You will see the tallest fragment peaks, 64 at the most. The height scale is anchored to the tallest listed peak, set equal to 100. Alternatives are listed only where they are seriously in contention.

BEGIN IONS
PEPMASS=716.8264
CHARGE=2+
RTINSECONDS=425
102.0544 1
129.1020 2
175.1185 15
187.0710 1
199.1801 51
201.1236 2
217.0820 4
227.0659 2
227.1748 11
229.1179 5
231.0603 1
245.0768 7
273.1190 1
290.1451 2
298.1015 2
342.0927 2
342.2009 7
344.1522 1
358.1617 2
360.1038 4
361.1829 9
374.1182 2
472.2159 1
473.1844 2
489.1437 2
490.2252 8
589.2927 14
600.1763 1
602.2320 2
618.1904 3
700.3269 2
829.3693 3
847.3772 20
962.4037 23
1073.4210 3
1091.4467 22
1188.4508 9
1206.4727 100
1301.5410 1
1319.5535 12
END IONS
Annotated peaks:
| m/z | ion |
|---|---|
| 175.1185 | y(1) +R |
| 290.1451 | y(2) +D |
| 361.1829 | y(3) +A |
| 490.2252 | y(4) +E |
| 589.2927 | y(5) +V |
| 847.3772 | y(7) +EE |
| 962.4037 | y(8) +D |
| 1091.4467 | y(9) +E |
| 1206.4727 | y(10) +D |
| 1319.5535 | y(11) +I |
| 227.1748 | b(2) +II |
| 342.2009 | b(3) +D |
| 273.1190 | y(2)-NH3 |
| 344.1522 | y(3)-NH3 |
| 472.2159 | y(4)-H2O |
| 700.3269 | y(6)-H2O |
| 829.3693 | y(7)-H2O |
| 1301.5410 | y(11)-H2O |
| 199.1801 | a(2) |
| 187.0710 | int. AD |
| 201.1236 | int. ID-CO |
| 217.0820 | int. DE-CO |
| 227.0659 | int. DE-H2O |
| 229.1179 | int. ID |
| 245.0768 | int. DE |
| 342.0927 | int. DED-H2O |
| 358.1617 | int. IDE |
| 360.1038 | int. DED |
| 374.1182 | int. EDE |
| 473.1844 | int. IDED |
| 489.1437 | int. DEDE |
| 102.0544 | imm. E |
Peptide matches:
1. IIDEDEEVEADR | 0.99
Precursor error: +1.2 ppm
Share of listed intensity explained: 94%
Backbone bonds with an ion: 10 of 11
Residues whose order the peaks leave open: none

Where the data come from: Protein digestion was performed with trypsin. Instrument used: Orbitrap Fusion Lumos.